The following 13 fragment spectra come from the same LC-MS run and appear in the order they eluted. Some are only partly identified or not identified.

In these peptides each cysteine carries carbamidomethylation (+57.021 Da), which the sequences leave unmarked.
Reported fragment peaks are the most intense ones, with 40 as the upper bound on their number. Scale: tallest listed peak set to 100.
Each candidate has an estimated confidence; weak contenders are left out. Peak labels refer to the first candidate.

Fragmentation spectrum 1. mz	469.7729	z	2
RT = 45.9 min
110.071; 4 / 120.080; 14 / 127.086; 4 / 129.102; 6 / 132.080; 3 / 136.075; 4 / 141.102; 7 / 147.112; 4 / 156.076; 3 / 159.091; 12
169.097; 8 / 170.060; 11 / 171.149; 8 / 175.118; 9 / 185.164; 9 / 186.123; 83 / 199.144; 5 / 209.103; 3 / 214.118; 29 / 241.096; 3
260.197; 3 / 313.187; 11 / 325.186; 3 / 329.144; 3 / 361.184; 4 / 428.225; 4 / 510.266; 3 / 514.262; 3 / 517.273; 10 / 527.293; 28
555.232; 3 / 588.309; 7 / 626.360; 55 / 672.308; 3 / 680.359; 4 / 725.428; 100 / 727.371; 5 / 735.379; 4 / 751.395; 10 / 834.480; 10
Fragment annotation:
175.12,y1
428.23,y4
527.29,y5
626.36,y6
725.43,y7
214.12,b2
313.19,b3
510.27,y5-NH3
186.12,a2
171.15,int. VV-CO
199.14,int. VV
Likeliest peptide: NVVVVD(-18.01)GVR (confidence 0.85); alternatively something else (confidence 0.15)
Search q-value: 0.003 | Protein match: Trifunctional enzyme subunit beta, mitochondrial (HADHB, P55084) | Organism: Homo sapiens | Precursor neutral mass: 937.531 Da

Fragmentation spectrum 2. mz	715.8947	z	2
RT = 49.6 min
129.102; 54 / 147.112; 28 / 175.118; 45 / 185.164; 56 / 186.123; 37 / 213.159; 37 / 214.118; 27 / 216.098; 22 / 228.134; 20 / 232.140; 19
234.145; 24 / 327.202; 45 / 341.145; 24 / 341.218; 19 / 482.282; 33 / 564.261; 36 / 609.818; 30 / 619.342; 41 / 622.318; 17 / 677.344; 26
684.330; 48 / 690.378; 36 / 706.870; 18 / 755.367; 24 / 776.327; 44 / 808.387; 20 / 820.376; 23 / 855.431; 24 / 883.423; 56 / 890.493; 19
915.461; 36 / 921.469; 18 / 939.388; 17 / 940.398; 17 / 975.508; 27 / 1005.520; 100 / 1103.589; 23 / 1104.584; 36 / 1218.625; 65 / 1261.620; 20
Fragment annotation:
175.12,y1
232.14,y2
482.28,y4
619.34,y5
690.38,y6
890.49,y8
1005.52,y9
1104.58,y10
1218.63,y11
609.82,y11++
213.16,b2
327.20,b3
185.16,a2
186.12,int. VN-CO
214.12,int. VN
Likeliest peptide: IVNVS(+27.99)SLAHHLGR (confidence 0.85); alternatively something else (confidence 0.15)
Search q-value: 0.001 | Protein match: Retinol dehydrogenase 11 (RDH11, Q8TC12) | Organism: Homo sapiens | Precursor neutral mass: 1429.775 Da

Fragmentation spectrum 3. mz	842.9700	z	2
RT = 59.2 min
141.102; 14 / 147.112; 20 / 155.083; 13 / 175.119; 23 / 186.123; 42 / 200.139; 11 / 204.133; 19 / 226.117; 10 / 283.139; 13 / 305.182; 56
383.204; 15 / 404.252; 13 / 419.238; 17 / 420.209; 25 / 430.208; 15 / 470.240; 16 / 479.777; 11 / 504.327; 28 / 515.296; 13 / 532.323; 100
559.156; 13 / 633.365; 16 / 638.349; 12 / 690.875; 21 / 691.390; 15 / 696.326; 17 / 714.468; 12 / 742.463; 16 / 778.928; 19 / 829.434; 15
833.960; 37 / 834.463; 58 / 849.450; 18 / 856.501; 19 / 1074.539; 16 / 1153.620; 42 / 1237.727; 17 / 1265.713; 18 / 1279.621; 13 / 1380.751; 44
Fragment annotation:
147.11,y1
204.13,y2
305.18,y3
420.21,y4
829.43,y8
1153.62,y11
419.24,b3
532.32,b4
742.46,b6
856.50,b7
1265.71,b11
633.37,b11++
1380.75,b12
690.88,b12++
186.12,y2-H2O
515.30,b4-NH3
504.33,a4
714.47,a6
833.96,prec-H2O++
834.46,prec-NH3++
200.14,int. KA
226.12,int. D(-18.01)K
Likeliest peptide: RYVLPLNID(-18.01)KADTGK (confidence 0.80); alternatively something else (confidence 0.20)
Precursor neutral mass: 1683.925 Da

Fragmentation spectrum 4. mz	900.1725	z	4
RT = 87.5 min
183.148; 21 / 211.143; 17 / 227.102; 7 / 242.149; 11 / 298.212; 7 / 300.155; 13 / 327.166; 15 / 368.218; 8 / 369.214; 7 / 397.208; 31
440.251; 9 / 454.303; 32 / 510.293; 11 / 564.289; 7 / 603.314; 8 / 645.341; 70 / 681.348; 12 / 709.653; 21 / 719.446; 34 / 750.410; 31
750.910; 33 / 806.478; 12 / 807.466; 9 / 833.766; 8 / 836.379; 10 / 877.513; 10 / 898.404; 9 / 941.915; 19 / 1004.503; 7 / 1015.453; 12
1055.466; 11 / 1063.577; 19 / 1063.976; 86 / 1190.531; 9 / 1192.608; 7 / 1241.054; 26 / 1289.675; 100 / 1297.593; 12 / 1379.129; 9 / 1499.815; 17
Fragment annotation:
564.29,y9++
681.35,y11++
898.40,y14++
941.92,y15++
1015.45,y16++
1063.98,y17++
709.65,y17+++
1190.53,y20++
1241.05,y21++
1297.59,y22++
1379.13,y23++
242.15,b2
1004.50,b9
1055.47,y17-NH3++
300.16,int. EGL
Likeliest peptide: IQSNVEGLYLTD(-18.01)GVPFSCCNPHSPRPCLQNR (confidence 0.35); alternatively something else (confidence 0.65)
Precursor neutral mass: 3596.661 Da

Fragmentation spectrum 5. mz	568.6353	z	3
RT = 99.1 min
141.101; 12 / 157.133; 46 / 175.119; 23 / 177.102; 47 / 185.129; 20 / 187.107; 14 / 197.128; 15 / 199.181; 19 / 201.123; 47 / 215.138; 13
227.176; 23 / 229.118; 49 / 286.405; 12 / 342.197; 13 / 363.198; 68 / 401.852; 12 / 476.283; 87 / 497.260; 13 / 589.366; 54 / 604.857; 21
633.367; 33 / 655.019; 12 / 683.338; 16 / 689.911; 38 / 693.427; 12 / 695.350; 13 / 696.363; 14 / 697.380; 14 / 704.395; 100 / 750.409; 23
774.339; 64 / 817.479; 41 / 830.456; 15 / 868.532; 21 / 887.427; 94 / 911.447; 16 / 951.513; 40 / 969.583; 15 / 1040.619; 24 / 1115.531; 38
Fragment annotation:
175.12,y1
363.20,y3
476.28,y4
589.37,y5
704.40,y6
817.48,y7
750.41,y14++
774.34,b8
887.43,b9
1115.53,b11
177.10,a2
157.13,int. AI-CO
185.13,int. AI
197.13,int. IT-H2O
199.18,int. IL-CO
201.12,int. LD-CO
215.14,int. IT
227.18,int. IL
229.12,int. LD
Likeliest peptide: GFGSD(-18.01)KEAILDIITSR (confidence 0.65); alternatively GFGS(-18.01)DKEAILDIITSR (confidence 0.15); alternatively GFGSDKE(-18.01)AILDIITSR (confidence 0.05)
The fragments leave the site open.
Protein match: Annexin A6 (ANXA6, P08133) | Organism: Homo sapiens | Precursor neutral mass: 1702.884 Da

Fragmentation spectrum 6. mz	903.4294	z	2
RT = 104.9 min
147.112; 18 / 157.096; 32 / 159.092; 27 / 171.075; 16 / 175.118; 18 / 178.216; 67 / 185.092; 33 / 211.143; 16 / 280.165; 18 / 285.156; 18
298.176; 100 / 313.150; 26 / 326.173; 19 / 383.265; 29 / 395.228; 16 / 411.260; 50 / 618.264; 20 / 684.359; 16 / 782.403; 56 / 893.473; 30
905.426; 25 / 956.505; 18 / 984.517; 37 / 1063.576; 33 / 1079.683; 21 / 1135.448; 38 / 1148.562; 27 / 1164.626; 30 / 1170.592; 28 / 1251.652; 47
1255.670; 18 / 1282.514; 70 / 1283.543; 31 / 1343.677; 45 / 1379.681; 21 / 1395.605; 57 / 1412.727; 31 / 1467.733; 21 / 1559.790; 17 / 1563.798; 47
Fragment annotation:
147.11,y1
1135.45,y10
1282.51,y11
1395.61,y12
185.09,b2
298.18,b3
411.26,b4
280.17,b3-H2O
157.10,a2
383.27,a4
285.16,int. NAV
Likeliest peptide: SPLIIFSD(-18.01)CDMNNAVK (confidence 0.15); alternatively SPLIIFSDCD(-18.01)MNNAVK (confidence 0.15); alternatively something else (confidence 0.70)
The fragments leave the site open.
Precursor neutral mass: 1804.844 Da

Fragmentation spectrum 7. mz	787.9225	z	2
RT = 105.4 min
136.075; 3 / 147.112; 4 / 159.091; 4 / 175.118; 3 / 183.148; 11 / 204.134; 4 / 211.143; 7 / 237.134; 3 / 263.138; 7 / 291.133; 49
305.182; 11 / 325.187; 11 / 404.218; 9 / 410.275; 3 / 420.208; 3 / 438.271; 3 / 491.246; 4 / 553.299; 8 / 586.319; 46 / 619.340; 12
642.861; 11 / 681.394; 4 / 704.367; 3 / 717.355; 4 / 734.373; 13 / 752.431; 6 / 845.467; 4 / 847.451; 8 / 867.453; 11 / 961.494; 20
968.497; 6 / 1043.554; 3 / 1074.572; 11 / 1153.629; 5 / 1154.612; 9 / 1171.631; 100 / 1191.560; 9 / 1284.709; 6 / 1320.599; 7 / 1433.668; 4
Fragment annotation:
147.11,y1
204.13,y2
305.18,y3
420.21,y4
491.25,y5
619.34,y6
734.37,y7
847.45,y8
961.49,y9
1074.57,y10
1171.63,y11
586.32,y11++
1284.71,y12
642.86,y12++
291.13,b2
404.22,b3
1153.63,y11-H2O
1154.61,y11-NH3
263.14,a2
183.15,int. LP-CO
211.14,int. LP
325.19,int. PLN
438.27,int. LPLN
553.30,int. PLNID
681.39,int. PLNIDK
136.08,imm(Y)
Likeliest peptide: (+27.99)-YVLPLNIDKADTGK (confidence 0.85); alternatively something else (confidence 0.15)
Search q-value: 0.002 | Protein match: Retinoid isomerohydrolase (RPE65, Q16518) | Organism: Homo sapiens | Precursor neutral mass: 1573.830 Da

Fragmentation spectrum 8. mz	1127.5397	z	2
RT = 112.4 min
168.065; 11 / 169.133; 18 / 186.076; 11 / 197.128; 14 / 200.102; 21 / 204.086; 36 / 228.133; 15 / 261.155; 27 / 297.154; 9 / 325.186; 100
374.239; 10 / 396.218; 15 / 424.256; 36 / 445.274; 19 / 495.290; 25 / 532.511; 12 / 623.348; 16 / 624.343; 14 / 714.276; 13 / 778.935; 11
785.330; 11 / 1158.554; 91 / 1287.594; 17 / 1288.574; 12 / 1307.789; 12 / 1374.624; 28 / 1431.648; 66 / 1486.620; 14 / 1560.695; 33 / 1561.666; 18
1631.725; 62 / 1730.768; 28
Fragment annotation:
261.16,y3
374.24,y4
445.27,y5
1158.55,y11
1287.59,y12
1374.62,y13
1431.65,y14
1560.70,y15
1631.73,y16
200.10,b2
297.15,b3
396.22,b4
623.35,b6
169.13,int. PV-CO
197.13,int. PV
228.13,int. VQ
325.19,int. QPV
424.26,int. PVQV
495.29,int. PVQVA
Likeliest peptide: AQPVQVAEGSEPD(-18.01)GFWEALGGK (confidence 0.75); alternatively AQPVQVAEGSEPDGFWE(-18.01)ALGGK (confidence 0.05); alternatively something else (confidence 0.20)
The fragments leave the site open.
Protein match: Gelsolin (GSN, P06396) | Organism: Homo sapiens | Precursor neutral mass: 2253.065 Da

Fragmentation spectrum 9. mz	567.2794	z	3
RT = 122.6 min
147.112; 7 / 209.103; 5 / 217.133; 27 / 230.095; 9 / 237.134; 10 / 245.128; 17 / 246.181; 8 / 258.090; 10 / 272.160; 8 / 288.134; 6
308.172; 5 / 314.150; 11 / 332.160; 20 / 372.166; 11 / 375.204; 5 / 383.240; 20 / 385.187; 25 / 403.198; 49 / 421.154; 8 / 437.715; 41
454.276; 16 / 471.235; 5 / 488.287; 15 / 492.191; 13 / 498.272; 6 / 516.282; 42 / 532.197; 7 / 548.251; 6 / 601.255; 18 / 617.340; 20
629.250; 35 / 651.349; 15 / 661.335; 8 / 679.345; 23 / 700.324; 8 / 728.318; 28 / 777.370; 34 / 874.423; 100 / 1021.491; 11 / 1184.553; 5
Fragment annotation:
147.11,y1
246.18,y2
383.24,y3
454.28,y4
617.34,y5
777.37,y6
874.42,y7
437.72,y7++
1021.49,y8
1184.55,y9
245.13,b2
332.16,b3
403.20,b4
516.28,b5
679.35,b6
314.15,b3-H2O
385.19,b4-H2O
498.27,b5-H2O
661.34,b6-H2O
217.13,a2
375.20,a4
488.29,a5
651.35,a6
209.10,int. AH
230.10,int. PC-CO
237.13,int. HV
258.09,int. PC
272.16,int. SAI
308.17,int. AHV
372.17,int. YAH
421.15,int. PCY
471.24,int. YAHV
492.19,int. PCYA
532.20,int. CYAH
629.25,int. PCYAH
728.32,int. PCYAHV
Likeliest peptide: PFSAIYFPCYAHVK (confidence 0.99)
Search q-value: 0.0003 | Protein match: Electrogenic aspartate/glutamate antiporter SLC25A13, mitochondrial (SLC25A13, Q9UJS0) | Organism: Homo sapiens | Precursor neutral mass: 1698.816 Da

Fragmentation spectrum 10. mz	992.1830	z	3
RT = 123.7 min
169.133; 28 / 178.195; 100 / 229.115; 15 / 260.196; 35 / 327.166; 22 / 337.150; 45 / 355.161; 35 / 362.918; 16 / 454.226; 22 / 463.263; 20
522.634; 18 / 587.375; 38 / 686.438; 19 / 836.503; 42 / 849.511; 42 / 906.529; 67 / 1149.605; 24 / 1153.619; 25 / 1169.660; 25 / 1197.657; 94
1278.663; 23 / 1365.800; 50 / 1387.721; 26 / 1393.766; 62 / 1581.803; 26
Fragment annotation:
260.20,y2
587.38,y5
686.44,y6
849.51,y7
906.53,y8
1149.61,y10
1278.66,y11
229.12,b2
355.16,b4
836.50,b8
1197.66,b11
1393.77,b13
337.15,b4-H2O
327.17,a4
1169.66,a11
Likeliest peptide: IDGS(-18.01)LVIRPYTPVTSDEDQGYVDLVIK (confidence 0.25); alternatively ID(-18.01)GSLVIRPYTPVTSDEDQGYVDLVIK (confidence 0.10); alternatively something else (confidence 0.65)
The fragments leave the site open.
Precursor neutral mass: 2973.527 Da

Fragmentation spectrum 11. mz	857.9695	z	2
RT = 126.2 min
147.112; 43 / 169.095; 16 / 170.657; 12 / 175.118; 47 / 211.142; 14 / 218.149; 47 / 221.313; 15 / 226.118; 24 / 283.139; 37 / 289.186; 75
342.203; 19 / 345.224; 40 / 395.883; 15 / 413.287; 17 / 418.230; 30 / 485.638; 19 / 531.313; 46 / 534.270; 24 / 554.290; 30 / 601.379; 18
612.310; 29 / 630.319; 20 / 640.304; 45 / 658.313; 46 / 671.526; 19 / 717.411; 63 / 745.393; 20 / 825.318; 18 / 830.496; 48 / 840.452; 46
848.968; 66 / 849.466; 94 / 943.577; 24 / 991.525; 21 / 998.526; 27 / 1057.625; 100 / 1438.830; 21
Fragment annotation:
147.11,y1
218.15,y2
289.19,y3
418.23,y4
531.31,y5
717.41,y7
830.50,y8
943.58,y9
1057.63,y10
1438.83,y14
658.31,b6
998.53,b9
640.30,b6-H2O
534.27,b10-H2O++
630.32,a6
848.97,prec-H2O++
849.47,prec-NH3++
226.12,int. D(-18.01)K
283.14,int. GD(-18.01)K
342.20,int. VLE
Likeliest peptide: EFGD(-18.01)KVNLLSVLEAAK (confidence 0.80); alternatively something else (confidence 0.20)
Precursor neutral mass: 1713.924 Da

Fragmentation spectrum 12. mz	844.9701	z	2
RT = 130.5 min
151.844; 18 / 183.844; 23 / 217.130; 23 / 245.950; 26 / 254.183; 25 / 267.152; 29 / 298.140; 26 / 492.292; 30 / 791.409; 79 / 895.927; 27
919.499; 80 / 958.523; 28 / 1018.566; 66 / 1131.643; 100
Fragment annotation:
492.29,y4
791.41,y7
919.50,y8
1018.57,y9
1131.64,y10
298.14,int. PEA
Likeliest peptide: FPEAIIVKPSDIFGR (confidence 0.90)
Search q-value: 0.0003 | Protein match: NADH dehydrogenase [ubiquinone] 1 alpha subcomplex subunit 9, mitochondrial (NDUFA9, Q16795) | Organism: Homo sapiens | Precursor neutral mass: 1687.926 Da

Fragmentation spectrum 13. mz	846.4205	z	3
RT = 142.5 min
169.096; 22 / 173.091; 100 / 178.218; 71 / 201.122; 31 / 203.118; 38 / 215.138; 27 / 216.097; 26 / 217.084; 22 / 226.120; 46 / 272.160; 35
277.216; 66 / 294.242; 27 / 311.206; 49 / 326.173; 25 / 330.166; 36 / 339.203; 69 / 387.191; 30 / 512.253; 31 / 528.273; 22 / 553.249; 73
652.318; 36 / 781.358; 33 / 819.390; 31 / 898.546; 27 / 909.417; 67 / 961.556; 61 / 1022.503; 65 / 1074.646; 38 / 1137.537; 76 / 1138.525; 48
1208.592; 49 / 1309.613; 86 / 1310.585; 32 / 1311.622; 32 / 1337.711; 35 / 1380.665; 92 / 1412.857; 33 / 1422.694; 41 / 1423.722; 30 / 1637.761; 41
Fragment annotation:
553.25,y5
652.32,y6
781.36,y7
909.42,y8
1022.50,y9
1137.54,y10
1309.61,y12
1422.69,y13
1637.76,y15
819.39,y15++
173.09,b2
272.16,b3
387.19,b4
330.17,int. LES
Likeliest peptide: TAVDLESLASQLTADLQEVSGD(-18.01)HR (confidence 0.70); alternatively TAVDLESLASQLTADLQEVS(-18.01)GDHR (confidence 0.15)
The fragments leave the site open.
Protein match: Retinol-binding protein 3 (RBP3, P10745) | Organism: Homo sapiens | Precursor neutral mass: 2536.240 Da

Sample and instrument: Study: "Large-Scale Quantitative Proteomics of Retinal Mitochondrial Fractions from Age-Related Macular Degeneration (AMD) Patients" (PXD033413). Species of origin: Homo sapiens. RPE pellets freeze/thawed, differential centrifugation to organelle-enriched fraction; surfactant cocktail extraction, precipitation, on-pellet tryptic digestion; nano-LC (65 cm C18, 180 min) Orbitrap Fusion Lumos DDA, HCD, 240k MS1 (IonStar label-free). Sample conditions: material: retinal pigment epithelium, organelle-enriched fraction; clinical group: early AMD (Minnesota Grading System stage 2). Digestion protease: trypsin. Acquisition was done on Orbitrap Fusion Lumos.